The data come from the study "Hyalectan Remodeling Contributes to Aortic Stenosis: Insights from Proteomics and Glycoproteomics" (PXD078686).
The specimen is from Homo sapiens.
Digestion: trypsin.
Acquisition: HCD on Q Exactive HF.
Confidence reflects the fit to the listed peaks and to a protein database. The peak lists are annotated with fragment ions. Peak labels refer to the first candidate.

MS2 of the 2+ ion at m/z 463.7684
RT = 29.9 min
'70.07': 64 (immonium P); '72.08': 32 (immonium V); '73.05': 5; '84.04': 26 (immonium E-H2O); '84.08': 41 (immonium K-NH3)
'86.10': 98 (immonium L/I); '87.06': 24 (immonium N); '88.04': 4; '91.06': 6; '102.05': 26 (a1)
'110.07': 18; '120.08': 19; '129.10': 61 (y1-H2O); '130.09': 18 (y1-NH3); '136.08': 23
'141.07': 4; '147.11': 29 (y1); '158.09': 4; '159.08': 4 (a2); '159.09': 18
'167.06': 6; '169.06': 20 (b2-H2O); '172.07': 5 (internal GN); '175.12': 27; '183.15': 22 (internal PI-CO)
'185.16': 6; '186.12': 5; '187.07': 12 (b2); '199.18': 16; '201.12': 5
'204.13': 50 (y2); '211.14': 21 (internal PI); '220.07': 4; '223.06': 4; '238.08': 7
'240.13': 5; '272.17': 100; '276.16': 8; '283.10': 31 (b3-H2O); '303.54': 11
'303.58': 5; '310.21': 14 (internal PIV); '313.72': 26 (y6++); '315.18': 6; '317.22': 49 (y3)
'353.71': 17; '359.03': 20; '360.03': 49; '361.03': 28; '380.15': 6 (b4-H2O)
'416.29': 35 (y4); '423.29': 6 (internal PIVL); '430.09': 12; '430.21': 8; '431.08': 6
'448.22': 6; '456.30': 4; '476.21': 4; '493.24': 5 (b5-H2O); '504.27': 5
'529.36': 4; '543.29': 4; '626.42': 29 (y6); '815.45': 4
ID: EGNPIVLGK
ID confidence: 0.99
Competing matches: none in contention
Modified residues: none
Formula: C41H71N11O13
Theoretical neutral mass: 925.5233 Da
Backbone bonds with an ion: 6 of 8
Source protein: Mimecan (OGN, P20774)
Termini: one end was not made by the enzyme